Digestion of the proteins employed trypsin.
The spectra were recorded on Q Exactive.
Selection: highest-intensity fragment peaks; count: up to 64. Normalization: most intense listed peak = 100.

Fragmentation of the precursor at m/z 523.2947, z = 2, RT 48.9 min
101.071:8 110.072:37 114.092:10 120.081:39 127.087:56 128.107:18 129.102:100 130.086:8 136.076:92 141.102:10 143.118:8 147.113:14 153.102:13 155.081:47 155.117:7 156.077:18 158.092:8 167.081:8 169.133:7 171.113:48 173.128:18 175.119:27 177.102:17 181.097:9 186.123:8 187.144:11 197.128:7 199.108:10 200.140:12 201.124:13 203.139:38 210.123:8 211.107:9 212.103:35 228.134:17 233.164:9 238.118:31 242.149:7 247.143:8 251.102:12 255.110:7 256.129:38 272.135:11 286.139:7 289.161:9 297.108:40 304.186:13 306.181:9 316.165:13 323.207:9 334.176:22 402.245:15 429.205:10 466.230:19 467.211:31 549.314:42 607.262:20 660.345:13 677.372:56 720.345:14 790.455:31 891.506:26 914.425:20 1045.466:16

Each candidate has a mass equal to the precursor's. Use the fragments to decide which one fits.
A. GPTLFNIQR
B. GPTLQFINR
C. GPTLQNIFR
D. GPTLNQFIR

B. Count the b and y ions that match: 6 for A, 9 for B, 7 for C and 6 for D.

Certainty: very high
Marked peaks:
imm Q: 101.071
imm F: 120.081
a2: 127.087
b2: 155.081
y1-NH3: 158.092
y1: 175.119
a3: 228.134
b3-H2O: 238.118
b3: 256.129
y2-NH3: 272.135
y2: 289.161
y3: 402.245
y4: 549.314
y5-NH3: 660.345
y5: 677.372
y6: 790.455
y7: 891.506
Further peaks fit a co-eluting peptide: VTPNLMGHLC[Carbamidomethyl]GNTR/3 at m/z 523.93, with b2 201.124, y5 607.262, y6 720.345, y8 914.425, y9 1045.466